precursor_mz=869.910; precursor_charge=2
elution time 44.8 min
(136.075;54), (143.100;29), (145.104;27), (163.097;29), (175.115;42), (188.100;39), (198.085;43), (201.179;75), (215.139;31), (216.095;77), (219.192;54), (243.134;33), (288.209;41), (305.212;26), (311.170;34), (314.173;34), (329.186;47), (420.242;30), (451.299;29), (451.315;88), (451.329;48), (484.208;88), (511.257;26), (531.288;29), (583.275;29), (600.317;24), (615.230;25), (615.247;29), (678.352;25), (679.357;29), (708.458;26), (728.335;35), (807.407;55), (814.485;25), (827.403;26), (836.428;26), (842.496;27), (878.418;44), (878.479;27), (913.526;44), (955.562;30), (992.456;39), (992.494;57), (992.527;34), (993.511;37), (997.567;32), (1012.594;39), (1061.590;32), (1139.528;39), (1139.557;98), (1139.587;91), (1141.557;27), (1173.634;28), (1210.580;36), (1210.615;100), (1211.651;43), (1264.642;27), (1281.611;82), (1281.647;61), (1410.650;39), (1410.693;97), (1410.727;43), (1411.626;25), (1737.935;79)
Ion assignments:
531.288	y4
678.352	y5
807.407	y6
992.494	y8
1139.557	y9
1210.580	y10
1281.611	y11
1410.650	y12
216.095	b2
329.186	b3
198.085	b2-H2O
311.170	b3-H2O
511.257	b5-H2O
583.275	b6-NH3
188.100	a2
Call: NTLEAAFNAEFNEIR
Reliability: 0.99
Chemical formula: C76H115N21O26; Monoisotopic mass: 1737.8322 Da; Share of listed intensity explained: 26%; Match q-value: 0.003; Stretches of unproven order: N1-T2, N8-A9, N12-R15

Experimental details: Source organism: Arachis hypogaea. Sample details: run type: fraction series; material: shell; extract: high-pH reversed-phase peptide fraction; itraq channels: mixed treatment conditions. Proteins were subjected to digestion with trypsin. Spectrometer: TripleTOF 5600.